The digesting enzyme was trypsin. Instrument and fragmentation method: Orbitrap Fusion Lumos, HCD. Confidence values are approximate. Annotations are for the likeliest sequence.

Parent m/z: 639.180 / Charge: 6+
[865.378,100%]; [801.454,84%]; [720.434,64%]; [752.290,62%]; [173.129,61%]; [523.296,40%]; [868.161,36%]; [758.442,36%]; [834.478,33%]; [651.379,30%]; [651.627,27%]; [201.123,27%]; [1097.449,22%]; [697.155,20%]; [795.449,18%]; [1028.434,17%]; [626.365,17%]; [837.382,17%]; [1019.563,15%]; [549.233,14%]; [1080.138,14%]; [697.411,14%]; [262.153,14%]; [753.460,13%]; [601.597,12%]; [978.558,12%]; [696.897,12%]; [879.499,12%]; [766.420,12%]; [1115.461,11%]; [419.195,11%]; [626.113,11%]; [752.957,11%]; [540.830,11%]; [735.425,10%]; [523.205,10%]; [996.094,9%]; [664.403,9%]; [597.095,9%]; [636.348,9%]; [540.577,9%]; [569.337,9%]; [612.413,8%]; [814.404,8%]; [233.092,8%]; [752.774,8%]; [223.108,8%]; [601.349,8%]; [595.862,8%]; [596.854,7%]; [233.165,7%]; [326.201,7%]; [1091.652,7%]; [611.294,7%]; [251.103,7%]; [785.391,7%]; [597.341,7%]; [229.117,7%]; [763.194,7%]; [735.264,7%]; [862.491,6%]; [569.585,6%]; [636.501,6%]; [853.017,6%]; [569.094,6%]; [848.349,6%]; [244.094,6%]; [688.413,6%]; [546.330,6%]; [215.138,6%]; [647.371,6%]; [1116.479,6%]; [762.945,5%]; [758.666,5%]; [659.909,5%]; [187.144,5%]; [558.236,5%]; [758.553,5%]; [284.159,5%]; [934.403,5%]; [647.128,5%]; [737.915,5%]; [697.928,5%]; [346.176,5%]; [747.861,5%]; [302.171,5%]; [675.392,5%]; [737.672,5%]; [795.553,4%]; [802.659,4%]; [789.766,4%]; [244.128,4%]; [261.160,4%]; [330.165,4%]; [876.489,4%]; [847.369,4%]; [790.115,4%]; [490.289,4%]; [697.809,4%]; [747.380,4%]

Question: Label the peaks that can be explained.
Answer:
ion	m/z
y5	523.30
y5^2+	262.15
y6	651.38
y6^2+	326.20
y7	766.42
y8	879.50
y9	978.56
y10	1091.65
y10^2+	546.33
y11^2+	595.86
y12^2+	659.91
y14^2+	752.96
y16^2+	853.02
y19^2+	996.09
y19^3+	664.40
y21^2+	1080.14
y21^3+	720.43
y22^3+	758.44
y23^3+	801.45
y24^3+	834.48
y25^3+	868.16
b8	752.29
b9	865.38
b10	1028.43
b11	1115.46
b11^2+	558.24
b8-17	735.26
b9-18	847.37
b9-17	848.35
b11-18	1097.45
b11-18^2+	549.23
a9	837.38
precursor-17^6+	636.35
SL-28 internal	173.13
LT-28 internal	187.14
SL internal	201.12
LT internal	215.14
VE internal	229.12
DK internal	244.13
SLT-18 internal	284.16
SLT internal	302.17
TVE internal	330.17
y14^2+ isotope	753.46

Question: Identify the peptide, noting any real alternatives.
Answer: NAAHEDGGIYSLTVENPAGTKTVSVKVLVLDKPGPPR, probability 99%

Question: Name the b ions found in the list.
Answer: b8, b9, b10 and b11.

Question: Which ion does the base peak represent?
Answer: Ion: b9. m/z: 865.378. Corresponds to the first 9 residues (NAAHEDGGI), charge 1+.

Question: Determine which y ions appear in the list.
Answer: y5, y6, y7, y8, y9, y10, y11, y12, y14, y16, y19, y21, y22, y23, y24 and y25.